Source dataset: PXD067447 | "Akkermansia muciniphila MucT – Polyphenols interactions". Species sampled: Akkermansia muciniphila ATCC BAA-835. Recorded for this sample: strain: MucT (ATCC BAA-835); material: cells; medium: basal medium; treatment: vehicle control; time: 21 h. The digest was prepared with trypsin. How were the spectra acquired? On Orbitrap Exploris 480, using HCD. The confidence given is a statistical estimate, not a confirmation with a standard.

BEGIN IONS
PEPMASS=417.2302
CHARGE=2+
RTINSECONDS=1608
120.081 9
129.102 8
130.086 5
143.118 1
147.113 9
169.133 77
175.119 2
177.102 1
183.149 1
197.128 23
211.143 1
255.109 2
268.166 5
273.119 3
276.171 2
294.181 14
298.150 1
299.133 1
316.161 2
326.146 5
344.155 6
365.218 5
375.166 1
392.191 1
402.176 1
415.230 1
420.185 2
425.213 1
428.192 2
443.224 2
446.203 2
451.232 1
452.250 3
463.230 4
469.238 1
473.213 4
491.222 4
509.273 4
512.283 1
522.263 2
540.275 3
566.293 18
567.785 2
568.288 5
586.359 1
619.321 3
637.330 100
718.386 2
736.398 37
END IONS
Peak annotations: 147.113: y1 +K; 294.181: y2 +F; 365.218: y3 +A; 452.250: y4 +S; 509.273: y5 +G; 566.293: y6 +G; 637.330: y7 +A; 736.398: y8 +V; 197.128: b2 +PV; 268.166: b3 +A; 469.238: b6 +GGS; 540.275: b7 +A; 129.102: y1-H2O; 130.086: y1-NH3; 276.171: y2-H2O; 619.321: y7-H2O; 718.386: y8-H2O; 451.232: b6-H2O; 522.263: b7-H2O; 169.133: a2; 512.283: a7; 273.119: internal-AGGS; 120.081: imm(F)
Assignment: PVAGGSAFK
Confidence in the match: firm
Modified residues: none | Mass error: +1.9 ppm | Intensity explained: 86% | Cleavages seen: 8 of 8 | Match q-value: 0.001 | From protein: Elongation factor G (fusA, B2UMU2) | Organism: Akkermansia muciniphila | Order taken from the database: none